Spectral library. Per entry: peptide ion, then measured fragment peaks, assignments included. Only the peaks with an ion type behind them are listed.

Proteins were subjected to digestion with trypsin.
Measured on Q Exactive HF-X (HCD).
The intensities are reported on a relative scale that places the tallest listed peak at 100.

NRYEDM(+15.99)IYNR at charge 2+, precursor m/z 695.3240
112.088(1) "imm. R-NH3"
136.078(3) "imm. Y"
158.094(1) "y_1-NH3"
175.121(7) "y_1"
254.128(3) "b_2-NH3"
271.155(2) "b_2"
272.137(1) "y_2-NH3"
406.214(1) "a_3"
452.228(1) "y_3"
563.260(2) "b_4"
648.356(7) "y_5-CH4SO"
663.324(100) "prec-CH4SO²⁺"
678.293(13) "b_5"
686.317(5) "prec-H2O²⁺"
686.811(9) "prec-NH3²⁺"
712.352(5) "y_5"
827.377(1) "y_6"
1037.482(1) "b_8-CH4SO"
1055.484(2) "y_8-CH4SO"
1119.485(2) "y_8"
Probability: 99%

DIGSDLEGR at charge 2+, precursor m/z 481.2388
102.057(3) "imm. E"
112.089(1) "imm. R-NH3"
145.063(1) "GS internal"
158.095(2) "y_1-NH3"
175.122(7) "y_1"
201.126(100) "a_2"
211.110(4) "b_2-H2O"
229.120(10) "b_2"
232.144(8) "y_2"
260.092(1) "GSD internal"
286.145(3) "b_3"
358.176(1) "y_7-H2O²⁺"
361.188(12) "y_3"
474.275(10) "y_4"
589.301(6) "y_5"
676.335(7) "y_6"
715.346(5) "y_7-H2O"
716.333(2) "y_7-NH3"
733.350(67) "y_7"
Probability: 99%

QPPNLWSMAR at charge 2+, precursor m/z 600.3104
101.073(7) "a_1"
104.055(6) "imm. M"
175.121(58) "y_1"
208.111(87) "b_2-H2O"
209.094(23) "b_2-NH3"
246.160(7) "y_2"
377.202(8) "y_3"
420.193(19) "b_4-NH3"
464.236(51) "y_4"
487.754(12) "y_8²⁺"
533.280(28) "b_5-NH3"
536.281(14) "y_9²⁺"
591.306(65) "prec-H2O²⁺"
650.315(72) "y_5"
763.399(21) "y_6"
877.445(12) "y_7"
974.499(100) "y_8"
Probability: 99%

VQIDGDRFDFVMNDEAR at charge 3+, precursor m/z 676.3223
101.073(3) "imm. Q"
104.055(3) "imm. M"
120.082(10) "imm. F"
158.094(2) "y_1-NH3"
175.121(12) "y_1"
188.105(3) "y_3²⁺"
200.142(5) "a_2"
211.110(22) "b_2-NH3"
214.158(4) "QI-CO internal"
228.137(62) "b_2"
242.153(4) "QI internal"
246.159(15) "y_2"
341.223(3) "b_3"
362.175(2) "DFV internal"
368.162(2) "y_6²⁺"
375.203(13) "y_3"
490.232(4) "y_4"
587.247(2) "y_5-NH3"
604.276(12) "y_5"
700.334(9) "y_11²⁺"
735.318(21) "y_6"
786.359(41) "y_13²⁺"
834.396(11) "y_7"
843.874(36) "y_14²⁺"
891.413(2) "y_15-H2O²⁺"
891.904(5) "y_15-NH3²⁺"
900.416(100) "y_15²⁺"
955.934(19) "y_16-NH3²⁺"
964.446(10) "y_16²⁺"
981.456(10) "y_8"
1046.504(3) "b_9"
1176.558(2) "b_10-NH3"
1193.578(4) "b_10"
Probability: 99%

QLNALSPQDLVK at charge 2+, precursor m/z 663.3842
101.073(25) "a_1"
129.104(58) "y_1-H2O"
130.088(14) "y_1-NH3"
147.115(34) "y_1"
157.136(15) "AL-CO internal"
185.131(22) "AL internal"
186.090(9) "NA internal"
201.126(14) "LS internal"
214.158(63) "a_2"
224.142(19) "b_2-H2O"
225.126(17) "b_2-NH3"
226.122(9) "PQ internal"
228.138(7) "LN internal"
242.153(43) "b_2"
246.184(13) "y_2"
299.177(13) "LNA internal"
338.186(12) "b_3-H2O"
339.170(87) "b_3-NH3"
341.150(17) "PQD internal"
356.197(13) "b_3"
359.270(11) "y_3"
409.225(17) "b_4-H2O"
410.209(53) "b_4-NH3"
427.237(15) "b_4"
428.182(10) "SPQD internal"
454.237(11) "PQDL internal"
474.298(11) "y_4"
522.311(8) "b_5-H2O"
553.303(8) "PQDLV internal"
609.346(7) "b_6-H2O"
654.378(56) "prec-H2O²⁺"
699.413(77) "y_6"
786.445(100) "y_7"
899.532(47) "y_8"
949.478(11) "b_9-H2O"
970.569(30) "y_9"
1084.614(57) "y_10"
Probability: 99%